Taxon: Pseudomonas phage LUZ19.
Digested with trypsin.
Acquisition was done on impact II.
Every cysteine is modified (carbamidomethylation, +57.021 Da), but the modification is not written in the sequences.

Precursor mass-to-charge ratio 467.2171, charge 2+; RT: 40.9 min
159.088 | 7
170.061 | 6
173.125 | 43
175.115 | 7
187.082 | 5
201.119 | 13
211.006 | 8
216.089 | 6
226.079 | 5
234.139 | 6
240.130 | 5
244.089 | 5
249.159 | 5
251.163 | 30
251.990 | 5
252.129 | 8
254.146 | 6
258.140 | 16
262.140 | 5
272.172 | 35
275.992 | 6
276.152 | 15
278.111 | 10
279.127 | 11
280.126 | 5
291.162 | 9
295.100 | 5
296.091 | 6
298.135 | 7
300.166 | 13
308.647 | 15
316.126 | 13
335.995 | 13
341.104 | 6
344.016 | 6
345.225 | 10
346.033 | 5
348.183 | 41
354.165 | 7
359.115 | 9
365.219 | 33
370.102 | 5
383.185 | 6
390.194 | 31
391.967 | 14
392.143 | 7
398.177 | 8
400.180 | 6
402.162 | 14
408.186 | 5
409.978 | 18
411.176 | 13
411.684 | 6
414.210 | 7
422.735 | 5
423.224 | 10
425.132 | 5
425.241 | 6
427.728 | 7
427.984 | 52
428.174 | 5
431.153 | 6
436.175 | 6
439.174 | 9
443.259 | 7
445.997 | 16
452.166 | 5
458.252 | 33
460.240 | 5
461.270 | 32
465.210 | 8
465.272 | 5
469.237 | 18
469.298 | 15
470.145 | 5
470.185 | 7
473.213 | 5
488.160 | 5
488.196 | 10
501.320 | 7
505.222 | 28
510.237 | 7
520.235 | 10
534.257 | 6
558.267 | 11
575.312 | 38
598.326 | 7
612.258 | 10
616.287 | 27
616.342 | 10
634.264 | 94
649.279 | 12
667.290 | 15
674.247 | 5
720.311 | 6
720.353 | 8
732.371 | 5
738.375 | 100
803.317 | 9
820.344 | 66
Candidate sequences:
#1 LWEDNEK (0.85)
Mass error: -4.6 ppm; Backbone bonds with an ion: 5 of 6; Protein match: Major capsid protein (gp32, A9J7B7); Location: 293-299; Taxon: Pseudomonas phage
Peaks accounted for: y2 = 276.152, y3 = 390.194, y4 = 505.222, y5 = 634.264, y6 = 820.344, b2 = 300.166, y2-H2O = 258.140, y4-NH3 = 488.196, y6-NH3 = 803.317, y6-NH3^2+ = 402.162, a2 = 272.172, internal-EDN-H2O = 341.104, internal-EDN = 359.115, internal-WED = 431.153, internal-EDNE = 488.160, Imm-W = 159.088